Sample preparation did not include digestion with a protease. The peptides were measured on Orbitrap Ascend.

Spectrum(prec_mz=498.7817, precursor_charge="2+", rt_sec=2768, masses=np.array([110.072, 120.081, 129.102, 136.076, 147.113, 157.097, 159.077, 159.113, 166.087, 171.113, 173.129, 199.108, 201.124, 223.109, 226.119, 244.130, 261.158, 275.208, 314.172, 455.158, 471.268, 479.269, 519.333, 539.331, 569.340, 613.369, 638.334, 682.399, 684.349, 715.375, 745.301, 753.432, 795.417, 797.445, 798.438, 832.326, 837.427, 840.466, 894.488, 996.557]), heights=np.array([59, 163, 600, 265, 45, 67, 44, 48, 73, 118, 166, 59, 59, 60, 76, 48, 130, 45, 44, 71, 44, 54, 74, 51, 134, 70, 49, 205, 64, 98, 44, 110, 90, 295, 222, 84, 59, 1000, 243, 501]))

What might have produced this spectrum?
  GVSAYLMKK (99%)

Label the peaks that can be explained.
147.113 = y(1), 275.208 = y(2), 519.333 = y(4), 682.399 = y(5), 753.432 = y(6), 840.466 = y(7), 157.097 = b(2), 244.130 = b(3), 226.119 = b(3)-H2O, 129.102 = a(2), 996.557 = p, 159.077 = int(SA), 136.076 = imm Y

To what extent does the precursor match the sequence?
Expected m/z 498.7810; deviation +1.5 ppm.

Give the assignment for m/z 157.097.
m/z 157.097 is labelled b(2), which refers to the first 2 residues (GV), charge 1+.

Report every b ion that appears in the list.
b2 and b3.